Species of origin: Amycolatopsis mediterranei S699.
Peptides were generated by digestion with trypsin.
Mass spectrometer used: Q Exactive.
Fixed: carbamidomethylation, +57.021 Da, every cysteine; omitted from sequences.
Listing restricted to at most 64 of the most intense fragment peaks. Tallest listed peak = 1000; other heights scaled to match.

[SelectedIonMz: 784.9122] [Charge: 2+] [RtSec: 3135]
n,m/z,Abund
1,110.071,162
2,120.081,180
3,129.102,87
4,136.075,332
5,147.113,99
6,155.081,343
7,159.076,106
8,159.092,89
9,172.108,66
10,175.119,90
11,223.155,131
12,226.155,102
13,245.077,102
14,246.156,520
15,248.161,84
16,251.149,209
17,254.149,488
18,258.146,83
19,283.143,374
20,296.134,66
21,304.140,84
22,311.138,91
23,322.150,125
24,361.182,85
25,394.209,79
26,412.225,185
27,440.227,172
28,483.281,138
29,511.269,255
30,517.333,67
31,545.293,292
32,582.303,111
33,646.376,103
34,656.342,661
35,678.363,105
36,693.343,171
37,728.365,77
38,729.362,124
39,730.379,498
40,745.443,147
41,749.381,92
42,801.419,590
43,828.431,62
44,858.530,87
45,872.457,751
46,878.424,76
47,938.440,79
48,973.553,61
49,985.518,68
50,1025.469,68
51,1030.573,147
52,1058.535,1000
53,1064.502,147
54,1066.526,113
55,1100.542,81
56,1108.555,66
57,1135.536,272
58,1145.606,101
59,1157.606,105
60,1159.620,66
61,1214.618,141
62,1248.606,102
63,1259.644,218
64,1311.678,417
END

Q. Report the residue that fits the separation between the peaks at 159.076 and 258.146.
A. The residue matching the gap of 99.070 is valine (V), residue mass 99.068.

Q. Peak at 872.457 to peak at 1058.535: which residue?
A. Spacing 186.078 -> tryptophan (W), residue mass 186.079.

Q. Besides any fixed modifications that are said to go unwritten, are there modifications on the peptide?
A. Modifications to report: none.

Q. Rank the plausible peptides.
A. TGVPGVWAAGNVVDAR - near certain

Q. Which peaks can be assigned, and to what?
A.
  155.081 internal-PG
  159.076 b2
  159.092 imm W
  175.119 y1
  246.156 y2
  254.149 internal-GVP
  258.146 b3
  361.182 y3
  394.209 b5-H2O
  440.227 internal-PGVW
  511.269 internal-PGVWA
  582.303 internal-PGVWAA
  656.342 y13 2+
  730.379 y7
  801.419 y8
  872.457 y9
  1058.535 y10
  1157.606 y11
  1214.618 y12
  1311.678 y13
Apparently also in the isolation window: YFNDGDIVEGTIVK (2+), giving y1 147.113, b2 311.138, y5 517.333, y6 646.376, y7 745.443, y8 858.530, y9 973.553, y10 1030.573, y11 1145.606, y12 1259.644